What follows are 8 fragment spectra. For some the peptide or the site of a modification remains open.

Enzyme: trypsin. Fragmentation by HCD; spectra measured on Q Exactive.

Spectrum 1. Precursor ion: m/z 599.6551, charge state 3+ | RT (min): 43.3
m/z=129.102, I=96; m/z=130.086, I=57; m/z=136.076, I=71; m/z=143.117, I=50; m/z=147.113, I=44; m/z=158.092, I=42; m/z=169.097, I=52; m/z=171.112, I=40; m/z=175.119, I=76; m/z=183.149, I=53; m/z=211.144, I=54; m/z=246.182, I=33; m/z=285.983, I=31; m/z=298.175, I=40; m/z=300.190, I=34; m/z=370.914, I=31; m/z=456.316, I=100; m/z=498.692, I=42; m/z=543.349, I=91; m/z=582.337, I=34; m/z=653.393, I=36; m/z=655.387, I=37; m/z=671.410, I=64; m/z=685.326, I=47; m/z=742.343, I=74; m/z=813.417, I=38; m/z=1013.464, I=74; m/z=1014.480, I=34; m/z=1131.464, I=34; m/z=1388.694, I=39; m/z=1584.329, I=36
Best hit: VNERAN[Deamidated]GVDGLQSPIVK
Reliability: 85%
Other contenders: VN[Deamidated]ERANGVDGLQSPIVK [10%]
Chemical formula: C76H129N23O27
Annotation for the leading candidate:
m/z=129.102, I=96 "y1-H2O"; m/z=130.086, I=57 "y1-NH3"; m/z=136.076, I=71 "none"; m/z=143.117, I=50 "none"; m/z=147.113, I=44 "y1"; m/z=158.092, I=42 "none"; m/z=169.097, I=52 "none"; m/z=171.112, I=40 "none"; m/z=175.119, I=76 "none"; m/z=183.149, I=53 "none"; m/z=211.144, I=54 "none"; m/z=246.182, I=33 "y2"; m/z=285.983, I=31 "none"; m/z=298.175, I=40 "internal SPI"; m/z=300.190, I=34 "none"; m/z=370.914, I=31 "none"; m/z=456.316, I=100 "y4"; m/z=498.692, I=42 "none"; m/z=543.349, I=91 "y5"; m/z=582.337, I=34 "none"; m/z=653.393, I=36 "y6-H2O"; m/z=655.387, I=37 "none"; m/z=671.410, I=64 "y6"; m/z=685.326, I=47 "b6"; m/z=742.343, I=74 "b7"; m/z=813.417, I=38 "none"; m/z=1013.464, I=74 "b10"; m/z=1014.480, I=34 "none"; m/z=1131.464, I=34 "none"; m/z=1388.694, I=39 "none"; m/z=1584.329, I=36 "none"

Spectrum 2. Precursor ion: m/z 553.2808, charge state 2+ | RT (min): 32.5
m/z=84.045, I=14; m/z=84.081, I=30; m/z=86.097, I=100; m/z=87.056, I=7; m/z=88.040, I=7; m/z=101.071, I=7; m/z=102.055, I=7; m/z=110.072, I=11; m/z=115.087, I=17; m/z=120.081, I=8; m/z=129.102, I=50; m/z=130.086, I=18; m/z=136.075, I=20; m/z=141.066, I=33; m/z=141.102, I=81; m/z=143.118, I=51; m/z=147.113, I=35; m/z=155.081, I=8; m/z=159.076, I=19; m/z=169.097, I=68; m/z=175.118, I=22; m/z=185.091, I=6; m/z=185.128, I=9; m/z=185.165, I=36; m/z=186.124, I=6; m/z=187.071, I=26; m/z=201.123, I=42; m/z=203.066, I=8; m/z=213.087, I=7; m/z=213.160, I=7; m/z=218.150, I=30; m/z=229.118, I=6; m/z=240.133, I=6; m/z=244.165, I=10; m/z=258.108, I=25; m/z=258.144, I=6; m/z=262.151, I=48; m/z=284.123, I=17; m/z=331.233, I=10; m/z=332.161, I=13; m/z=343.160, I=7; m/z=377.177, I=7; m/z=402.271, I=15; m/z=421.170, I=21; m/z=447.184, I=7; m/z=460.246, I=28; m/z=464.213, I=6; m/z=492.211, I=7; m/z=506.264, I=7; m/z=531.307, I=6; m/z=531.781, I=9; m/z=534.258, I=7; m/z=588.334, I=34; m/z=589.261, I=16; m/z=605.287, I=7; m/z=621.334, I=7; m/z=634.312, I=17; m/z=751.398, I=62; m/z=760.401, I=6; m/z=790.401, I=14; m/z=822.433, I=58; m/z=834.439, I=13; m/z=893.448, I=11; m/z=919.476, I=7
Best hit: ADPAYGE[Methyl]GIAK
Reliability: 45%
Annotation:
m/z=84.045, I=14 "none"; m/z=84.081, I=30 "immonium K-NH3"; m/z=86.097, I=100 "immonium L/I"; m/z=87.056, I=7 "none"; m/z=88.040, I=7 "immonium D"; m/z=101.071, I=7 "none"; m/z=102.055, I=7 "none"; m/z=110.072, I=11 "none"; m/z=115.087, I=17 "none"; m/z=120.081, I=8 "none"; m/z=129.102, I=50 "y1-H2O"; m/z=130.086, I=18 "y1-NH3"; m/z=136.075, I=20 "immonium Y"; m/z=141.066, I=33 "none"; m/z=141.102, I=81 "none"; m/z=143.118, I=51 "none"; m/z=147.113, I=35 "y1"; m/z=155.081, I=8 "none"; m/z=159.076, I=19 "a2"; m/z=169.097, I=68 "none"; m/z=175.118, I=22 "none"; m/z=185.091, I=6 "none"; m/z=185.128, I=9 "none"; m/z=185.165, I=36 "none"; m/z=186.124, I=6 "none"; m/z=187.071, I=26 "b2"; m/z=201.123, I=42 "y2-NH3"; m/z=203.066, I=8 "none"; m/z=213.087, I=7 "none"; m/z=213.160, I=7 "none"; m/z=218.150, I=30 "y2"; m/z=229.118, I=6 "none"; m/z=240.133, I=6 "none"; m/z=244.165, I=10 "none"; m/z=258.108, I=25 "internal GE[Methyl]G"; m/z=258.144, I=6 "none"; m/z=262.151, I=48 "none"; m/z=284.123, I=17 "b3"; m/z=331.233, I=10 "y3"; m/z=332.161, I=13 "internal PAY"; m/z=343.160, I=7 "none"; m/z=377.177, I=7 "none"; m/z=402.271, I=15 "none"; m/z=421.170, I=21 "internal YGE[Methyl]G"; m/z=447.184, I=7 "internal DPAY"; m/z=460.246, I=28 "y9(2+)"; m/z=464.213, I=6 "none"; m/z=492.211, I=7 "none"; m/z=506.264, I=7 "none"; m/z=531.307, I=6 "y5"; m/z=531.781, I=9 "none"; m/z=534.258, I=7 "none"; m/z=588.334, I=34 "y6"; m/z=589.261, I=16 "internal PAYGE[Methyl]G"; m/z=605.287, I=7 "none"; m/z=621.334, I=7 "none"; m/z=634.312, I=17 "none"; m/z=751.398, I=62 "y7"; m/z=760.401, I=6 "none"; m/z=790.401, I=14 "none"; m/z=822.433, I=58 "y8"; m/z=834.439, I=13 "none"; m/z=893.448, I=11 "none"; m/z=919.476, I=7 "y9"

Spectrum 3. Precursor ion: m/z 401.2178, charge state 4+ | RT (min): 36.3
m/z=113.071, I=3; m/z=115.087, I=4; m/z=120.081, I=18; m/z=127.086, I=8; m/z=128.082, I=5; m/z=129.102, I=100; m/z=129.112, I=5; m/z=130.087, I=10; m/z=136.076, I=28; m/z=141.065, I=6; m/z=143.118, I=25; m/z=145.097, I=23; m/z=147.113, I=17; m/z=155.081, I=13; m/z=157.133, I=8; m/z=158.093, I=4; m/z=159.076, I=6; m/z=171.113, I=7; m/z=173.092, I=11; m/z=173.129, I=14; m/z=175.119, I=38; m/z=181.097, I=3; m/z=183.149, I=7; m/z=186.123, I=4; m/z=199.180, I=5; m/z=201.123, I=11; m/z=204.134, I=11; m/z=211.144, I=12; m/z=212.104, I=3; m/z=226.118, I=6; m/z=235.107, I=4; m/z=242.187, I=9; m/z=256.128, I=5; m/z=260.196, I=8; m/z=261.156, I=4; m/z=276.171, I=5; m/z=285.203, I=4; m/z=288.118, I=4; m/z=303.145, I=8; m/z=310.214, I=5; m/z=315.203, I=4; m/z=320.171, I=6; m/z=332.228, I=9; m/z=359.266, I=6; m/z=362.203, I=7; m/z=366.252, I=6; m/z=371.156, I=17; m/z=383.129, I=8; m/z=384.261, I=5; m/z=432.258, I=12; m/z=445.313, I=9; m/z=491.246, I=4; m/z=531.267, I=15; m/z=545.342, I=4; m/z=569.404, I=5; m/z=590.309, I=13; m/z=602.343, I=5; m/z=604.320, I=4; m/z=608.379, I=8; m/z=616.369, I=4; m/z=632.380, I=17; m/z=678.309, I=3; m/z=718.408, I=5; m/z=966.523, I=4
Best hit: ATADFKTDAAYLKGK picked at isotope +2
Reliability: 99%
Chemical formula: C72H114N18O23
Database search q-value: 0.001
Annotation:
m/z=113.071, I=3 "none"; m/z=115.087, I=4 "none"; m/z=120.081, I=18 "immonium F"; m/z=127.086, I=8 "none"; m/z=128.082, I=5 "none"; m/z=129.102, I=100 "y1-H2O"; m/z=129.112, I=5 "none"; m/z=130.087, I=10 "y1-NH3"; m/z=136.076, I=28 "immonium Y"; m/z=141.065, I=6 "none"; m/z=143.118, I=25 "none"; m/z=145.097, I=23 "a2"; m/z=147.113, I=17 "y1"; m/z=155.081, I=13 "b2-H2O"; m/z=157.133, I=8 "none"; m/z=158.093, I=4 "none"; m/z=159.076, I=6 "none"; m/z=171.113, I=7 "none"; m/z=173.092, I=11 "b2"; m/z=173.129, I=14 "none"; m/z=175.119, I=38 "none"; m/z=181.097, I=3 "none"; m/z=183.149, I=7 "none"; m/z=186.123, I=4 "y2-H2O"; m/z=199.180, I=5 "none"; m/z=201.123, I=11 "none"; m/z=204.134, I=11 "y2"; m/z=211.144, I=12 "none"; m/z=212.104, I=3 "none"; m/z=226.118, I=6 "b3-H2O"; m/z=235.107, I=4 "none"; m/z=242.187, I=9 "none"; m/z=256.128, I=5 "none"; m/z=260.196, I=8 "none"; m/z=261.156, I=4 "none"; m/z=276.171, I=5 "none"; m/z=285.203, I=4 "none"; m/z=288.118, I=4 "internal TAD"; m/z=303.145, I=8 "none"; m/z=310.214, I=5 "none"; m/z=315.203, I=4 "y3-NH3"; m/z=320.171, I=6 "none"; m/z=332.228, I=9 "y3"; m/z=359.266, I=6 "none"; m/z=362.203, I=7 "none"; m/z=366.252, I=6 "none"; m/z=371.156, I=17 "none"; m/z=383.129, I=8 "none"; m/z=384.261, I=5 "none"; m/z=432.258, I=12 "none"; m/z=445.313, I=9 "y4"; m/z=491.246, I=4 "none"; m/z=531.267, I=15 "none"; m/z=545.342, I=4 "none"; m/z=569.404, I=5 "none"; m/z=590.309, I=13 "none"; m/z=602.343, I=5 "none"; m/z=604.320, I=4 "none"; m/z=608.379, I=8 "y5"; m/z=616.369, I=4 "none"; m/z=632.380, I=17 "none"; m/z=678.309, I=3 "none"; m/z=718.408, I=5 "none"; m/z=966.523, I=4 "y9"

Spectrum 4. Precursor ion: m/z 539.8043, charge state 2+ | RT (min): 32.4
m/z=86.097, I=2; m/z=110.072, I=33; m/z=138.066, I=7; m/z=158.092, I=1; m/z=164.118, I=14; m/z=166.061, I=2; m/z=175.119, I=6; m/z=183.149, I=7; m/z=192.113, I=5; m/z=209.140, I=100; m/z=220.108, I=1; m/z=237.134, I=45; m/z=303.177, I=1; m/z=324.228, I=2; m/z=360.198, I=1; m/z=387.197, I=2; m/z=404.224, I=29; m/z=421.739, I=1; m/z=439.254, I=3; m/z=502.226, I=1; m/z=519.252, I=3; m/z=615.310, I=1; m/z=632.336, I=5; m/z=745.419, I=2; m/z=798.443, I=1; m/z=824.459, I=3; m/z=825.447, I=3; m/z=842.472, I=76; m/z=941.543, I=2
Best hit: unknown

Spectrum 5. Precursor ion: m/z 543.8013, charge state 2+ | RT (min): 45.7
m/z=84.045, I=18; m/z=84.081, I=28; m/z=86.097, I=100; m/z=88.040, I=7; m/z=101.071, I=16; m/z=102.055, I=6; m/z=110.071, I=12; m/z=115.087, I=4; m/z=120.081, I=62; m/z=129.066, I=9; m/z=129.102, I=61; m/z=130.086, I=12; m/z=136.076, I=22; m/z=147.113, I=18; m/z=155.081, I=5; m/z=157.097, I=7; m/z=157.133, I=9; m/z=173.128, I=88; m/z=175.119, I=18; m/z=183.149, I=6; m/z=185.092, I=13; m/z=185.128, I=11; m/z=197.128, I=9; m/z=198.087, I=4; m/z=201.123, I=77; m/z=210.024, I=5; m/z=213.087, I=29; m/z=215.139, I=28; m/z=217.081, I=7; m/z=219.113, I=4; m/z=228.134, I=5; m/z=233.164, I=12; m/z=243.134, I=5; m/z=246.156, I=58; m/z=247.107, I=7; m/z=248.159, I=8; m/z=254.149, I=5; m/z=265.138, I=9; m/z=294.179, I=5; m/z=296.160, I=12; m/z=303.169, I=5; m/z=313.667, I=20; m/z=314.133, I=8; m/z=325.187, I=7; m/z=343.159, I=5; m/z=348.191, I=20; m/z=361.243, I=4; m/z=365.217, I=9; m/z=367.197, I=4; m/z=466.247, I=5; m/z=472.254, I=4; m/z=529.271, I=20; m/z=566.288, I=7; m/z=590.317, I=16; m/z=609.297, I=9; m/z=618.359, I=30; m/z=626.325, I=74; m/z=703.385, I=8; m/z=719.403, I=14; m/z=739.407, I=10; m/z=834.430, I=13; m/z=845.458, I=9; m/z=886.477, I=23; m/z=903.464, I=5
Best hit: TVFLPPADAR
Reliability: 99%
Chemical formula: C50H79N13O14
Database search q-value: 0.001
Annotation:
m/z=84.045, I=18 "none"; m/z=84.081, I=28 "none"; m/z=86.097, I=100 "immonium L/I"; m/z=88.040, I=7 "immonium D"; m/z=101.071, I=16 "none"; m/z=102.055, I=6 "none"; m/z=110.071, I=12 "none"; m/z=115.087, I=4 "none"; m/z=120.081, I=62 "immonium F"; m/z=129.066, I=9 "none"; m/z=129.102, I=61 "none"; m/z=130.086, I=12 "none"; m/z=136.076, I=22 "none"; m/z=147.113, I=18 "none"; m/z=155.081, I=5 "none"; m/z=157.097, I=7 "none"; m/z=157.133, I=9 "none"; m/z=173.128, I=88 "a2"; m/z=175.119, I=18 "y1"; m/z=183.149, I=6 "none"; m/z=185.092, I=13 "none"; m/z=185.128, I=11 "none"; m/z=197.128, I=9 "none"; m/z=198.087, I=4 "none"; m/z=201.123, I=77 "b2"; m/z=210.024, I=5 "none"; m/z=213.087, I=29 "none"; m/z=215.139, I=28 "none"; m/z=217.081, I=7 "none"; m/z=219.113, I=4 "none"; m/z=228.134, I=5 "none"; m/z=233.164, I=12 "none"; m/z=243.134, I=5 "none"; m/z=246.156, I=58 "y2"; m/z=247.107, I=7 "none"; m/z=248.159, I=8 "none"; m/z=254.149, I=5 "none"; m/z=265.138, I=9 "y5(2+)"; m/z=294.179, I=5 "none"; m/z=296.160, I=12 "none"; m/z=303.169, I=5 "none"; m/z=313.667, I=20 "y6(2+)"; m/z=314.133, I=8 "none"; m/z=325.187, I=7 "none"; m/z=343.159, I=5 "none"; m/z=348.191, I=20 "b3"; m/z=361.243, I=4 "none"; m/z=365.217, I=9 "none"; m/z=367.197, I=4 "none"; m/z=466.247, I=5 "none"; m/z=472.254, I=4 "none"; m/z=529.271, I=20 "y5"; m/z=566.288, I=7 "none"; m/z=590.317, I=16 "none"; m/z=609.297, I=9 "y6-NH3"; m/z=618.359, I=30 "none"; m/z=626.325, I=74 "y6"; m/z=703.385, I=8 "none"; m/z=719.403, I=14 "none"; m/z=739.407, I=10 "y7"; m/z=834.430, I=13 "none"; m/z=845.458, I=9 "none"; m/z=886.477, I=23 "y8"; m/z=903.464, I=5 "none"

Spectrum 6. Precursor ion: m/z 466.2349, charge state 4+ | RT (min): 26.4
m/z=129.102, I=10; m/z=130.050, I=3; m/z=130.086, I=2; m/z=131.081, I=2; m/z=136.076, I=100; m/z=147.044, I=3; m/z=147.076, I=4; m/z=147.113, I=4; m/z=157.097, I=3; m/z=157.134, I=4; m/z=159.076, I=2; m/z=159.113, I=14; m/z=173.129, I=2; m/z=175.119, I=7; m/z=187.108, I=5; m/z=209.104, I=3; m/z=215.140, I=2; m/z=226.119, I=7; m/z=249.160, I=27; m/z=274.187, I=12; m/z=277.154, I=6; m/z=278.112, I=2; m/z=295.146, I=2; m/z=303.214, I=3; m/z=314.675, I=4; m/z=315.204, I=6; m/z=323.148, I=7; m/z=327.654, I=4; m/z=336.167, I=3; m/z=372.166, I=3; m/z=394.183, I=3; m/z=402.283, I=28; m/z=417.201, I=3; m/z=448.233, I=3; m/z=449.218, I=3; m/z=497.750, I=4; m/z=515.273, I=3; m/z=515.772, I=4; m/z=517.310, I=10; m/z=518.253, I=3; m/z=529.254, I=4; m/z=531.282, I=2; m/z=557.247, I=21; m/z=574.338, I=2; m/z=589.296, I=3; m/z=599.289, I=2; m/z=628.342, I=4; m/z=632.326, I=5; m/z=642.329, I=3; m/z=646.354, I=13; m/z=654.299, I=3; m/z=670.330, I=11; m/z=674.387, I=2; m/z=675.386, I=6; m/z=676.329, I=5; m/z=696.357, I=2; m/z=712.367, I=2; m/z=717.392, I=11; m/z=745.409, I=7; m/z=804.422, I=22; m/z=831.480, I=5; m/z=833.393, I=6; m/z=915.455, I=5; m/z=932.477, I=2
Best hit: YLFAH[Oxidation]GGAPQSAEDVRK
Reliability: 60%
Annotation:
m/z=129.102, I=10 "y1-H2O"; m/z=130.050, I=3 "none"; m/z=130.086, I=2 "y1-NH3"; m/z=131.081, I=2 "internal SA-CO"; m/z=136.076, I=100 "immonium Y"; m/z=147.044, I=3 "none"; m/z=147.076, I=4 "none"; m/z=147.113, I=4 "y1"; m/z=157.097, I=3 "none"; m/z=157.134, I=4 "none"; m/z=159.076, I=2 "internal SA"; m/z=159.113, I=14 "none"; m/z=173.129, I=2 "none"; m/z=175.119, I=7 "none"; m/z=187.108, I=5 "none"; m/z=209.104, I=3 "none"; m/z=215.140, I=2 "none"; m/z=226.119, I=7 "internal PQ"; m/z=249.160, I=27 "a2"; m/z=274.187, I=12 "none"; m/z=277.154, I=6 "b2"; m/z=278.112, I=2 "none"; m/z=295.146, I=2 "none"; m/z=303.214, I=3 "y2"; m/z=314.675, I=4 "y5-H2O(2+)"; m/z=315.204, I=6 "none"; m/z=323.148, I=7 "none"; m/z=327.654, I=4 "none"; m/z=336.167, I=3 "none"; m/z=372.166, I=3 "internal FAH[Oxidation]"; m/z=394.183, I=3 "none"; m/z=402.283, I=28 "y3"; m/z=417.201, I=3 "b8(2+)"; m/z=448.233, I=3 "none"; m/z=449.218, I=3 "none"; m/z=497.750, I=4 "none"; m/z=515.273, I=3 "y9(2+)"; m/z=515.772, I=4 "none"; m/z=517.310, I=10 "y4"; m/z=518.253, I=3 "none"; m/z=529.254, I=4 "none"; m/z=531.282, I=2 "none"; m/z=557.247, I=21 "none"; m/z=574.338, I=2 "none"; m/z=589.296, I=3 "none"; m/z=599.289, I=2 "y12-NH3(2+)"; m/z=628.342, I=4 "y5-H2O"; m/z=632.326, I=5 "none"; m/z=642.329, I=3 "none"; m/z=646.354, I=13 "y5"; m/z=654.299, I=3 "none"; m/z=670.330, I=11 "none"; m/z=674.387, I=2 "none"; m/z=675.386, I=6 "none"; m/z=676.329, I=5 "none"; m/z=696.357, I=2 "none"; m/z=712.367, I=2 "none"; m/z=717.392, I=11 "y6"; m/z=745.409, I=7 "none"; m/z=804.422, I=22 "y7"; m/z=831.480, I=5 "none"; m/z=833.393, I=6 "b8"; m/z=915.455, I=5 "y8-NH3"; m/z=932.477, I=2 "y8"

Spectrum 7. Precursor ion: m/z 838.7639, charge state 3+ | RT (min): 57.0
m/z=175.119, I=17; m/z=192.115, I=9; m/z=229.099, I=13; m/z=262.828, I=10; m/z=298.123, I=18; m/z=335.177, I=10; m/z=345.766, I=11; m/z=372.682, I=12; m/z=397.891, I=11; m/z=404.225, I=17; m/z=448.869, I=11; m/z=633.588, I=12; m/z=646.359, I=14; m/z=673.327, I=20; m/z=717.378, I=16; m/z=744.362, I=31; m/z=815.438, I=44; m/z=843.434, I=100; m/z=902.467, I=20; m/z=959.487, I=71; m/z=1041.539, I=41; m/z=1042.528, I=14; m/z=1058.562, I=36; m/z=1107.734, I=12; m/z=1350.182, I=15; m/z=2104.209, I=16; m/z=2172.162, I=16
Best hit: RTESAQAVPTPMSVIGGQALESQR picked at isotope +1
Reliability: 90%
Chemical formula: C104H177N33O37S
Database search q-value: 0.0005
Annotation:
m/z=175.119, I=17 "y1"; m/z=192.115, I=9 "none"; m/z=229.099, I=13 "internal PM"; m/z=262.828, I=10 "none"; m/z=298.123, I=18 "none"; m/z=335.177, I=10 "none"; m/z=345.766, I=11 "none"; m/z=372.682, I=12 "b7(2+)"; m/z=397.891, I=11 "none"; m/z=404.225, I=17 "none"; m/z=448.869, I=11 "none"; m/z=633.588, I=12 "none"; m/z=646.359, I=14 "none"; m/z=673.327, I=20 "b6"; m/z=717.378, I=16 "none"; m/z=744.362, I=31 "b7"; m/z=815.438, I=44 "a8"; m/z=843.434, I=100 "b8"; m/z=902.467, I=20 "none"; m/z=959.487, I=71 "none"; m/z=1041.539, I=41 "b10"; m/z=1042.528, I=14 "none"; m/z=1058.562, I=36 "y10"; m/z=1107.734, I=12 "none"; m/z=1350.182, I=15 "none"; m/z=2104.209, I=16 "none"; m/z=2172.162, I=16 "none"

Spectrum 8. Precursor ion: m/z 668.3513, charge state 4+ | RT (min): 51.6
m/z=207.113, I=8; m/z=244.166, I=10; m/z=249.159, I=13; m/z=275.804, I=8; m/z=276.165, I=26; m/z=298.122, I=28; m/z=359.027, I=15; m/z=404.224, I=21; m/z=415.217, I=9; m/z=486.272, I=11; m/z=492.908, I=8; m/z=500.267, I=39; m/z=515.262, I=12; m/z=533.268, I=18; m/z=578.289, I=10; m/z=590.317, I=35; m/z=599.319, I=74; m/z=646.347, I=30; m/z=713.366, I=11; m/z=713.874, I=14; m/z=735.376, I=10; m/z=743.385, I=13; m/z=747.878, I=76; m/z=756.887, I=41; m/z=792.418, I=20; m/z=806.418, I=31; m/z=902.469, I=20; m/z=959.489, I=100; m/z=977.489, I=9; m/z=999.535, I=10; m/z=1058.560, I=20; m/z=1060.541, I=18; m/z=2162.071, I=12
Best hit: RRTESAQAVPTPMSVIGGQALESQR picked at isotope +1
Reliability: 90%
Chemical formula: C110H189N37O38S
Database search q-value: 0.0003
Annotation:
m/z=207.113, I=8 "none"; m/z=244.166, I=10 "none"; m/z=249.159, I=13 "none"; m/z=275.804, I=8 "none"; m/z=276.165, I=26 "none"; m/z=298.122, I=28 "none"; m/z=359.027, I=15 "none"; m/z=404.224, I=21 "none"; m/z=415.217, I=9 "b7(2+)"; m/z=486.272, I=11 "none"; m/z=492.908, I=8 "none"; m/z=500.267, I=39 "b9(2+)"; m/z=515.262, I=12 "none"; m/z=533.268, I=18 "none"; m/z=578.289, I=10 "none"; m/z=590.317, I=35 "b11-H2O(2+)"; m/z=599.319, I=74 "b11(2+)"; m/z=646.347, I=30 "none"; m/z=713.366, I=11 "b13(2+)"; m/z=713.874, I=14 "b13(2+) M+1"; m/z=735.376, I=10 "none"; m/z=743.385, I=13 "none"; m/z=747.878, I=76 "b14-H2O(2+)"; m/z=756.887, I=41 "b14(2+)"; m/z=792.418, I=20 "none"; m/z=806.418, I=31 "b15(2+)"; m/z=902.469, I=20 "none"; m/z=959.489, I=100 "none"; m/z=977.489, I=9 "none"; m/z=999.535, I=10 "b9"; m/z=1058.560, I=20 "y10"; m/z=1060.541, I=18 "none"; m/z=2162.071, I=12 "none"